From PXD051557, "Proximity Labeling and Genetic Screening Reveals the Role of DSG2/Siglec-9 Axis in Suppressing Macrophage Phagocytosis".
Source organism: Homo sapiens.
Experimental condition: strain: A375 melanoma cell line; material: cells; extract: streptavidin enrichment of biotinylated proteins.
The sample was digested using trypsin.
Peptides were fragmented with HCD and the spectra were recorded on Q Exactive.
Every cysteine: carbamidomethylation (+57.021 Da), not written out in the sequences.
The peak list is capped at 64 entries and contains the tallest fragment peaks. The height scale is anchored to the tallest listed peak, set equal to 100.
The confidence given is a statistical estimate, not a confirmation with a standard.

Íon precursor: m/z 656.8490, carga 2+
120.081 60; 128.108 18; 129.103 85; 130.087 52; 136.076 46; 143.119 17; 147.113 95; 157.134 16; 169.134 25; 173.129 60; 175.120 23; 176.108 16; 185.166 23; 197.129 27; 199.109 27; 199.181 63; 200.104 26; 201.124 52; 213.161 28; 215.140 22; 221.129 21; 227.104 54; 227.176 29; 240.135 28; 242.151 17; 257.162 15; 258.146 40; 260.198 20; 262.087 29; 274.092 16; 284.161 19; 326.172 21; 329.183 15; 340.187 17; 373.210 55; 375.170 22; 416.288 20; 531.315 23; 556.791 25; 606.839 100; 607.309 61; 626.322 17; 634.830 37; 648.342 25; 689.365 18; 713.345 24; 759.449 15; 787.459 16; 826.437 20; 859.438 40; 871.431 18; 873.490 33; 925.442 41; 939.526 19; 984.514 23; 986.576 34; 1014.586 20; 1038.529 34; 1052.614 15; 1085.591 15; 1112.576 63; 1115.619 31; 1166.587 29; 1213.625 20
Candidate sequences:
#1 VTGALQFGELQK with a sodium ion in place of a proton (+21.982 Da); the site is not settled, good, 90%
Source protein: Chondroitin sulfate proteoglycan 4 (CSPG4, Q6UVK1)
Measured neutral mass: 1311.683 Da
Labelled peaks: {"Imm-F": 120.08, "y1-H2O": 129.10, "y1-NH3": 130.09, "y1": 147.11, "a2": 173.13, "b2": 201.12, "b3-H2O": 240.14, "int GAL": 242.15, "y2-H2O": 257.16, "b3": 258.15, "b4": 329.18, "y10++": 556.79, "precursor-NH3++": 648.34, "y7": 871.43, "b9": 925.44, "y8": 984.51, "b10": 1038.53, "y10": 1112.58, "b11": 1166.59, "y11": 1213.63}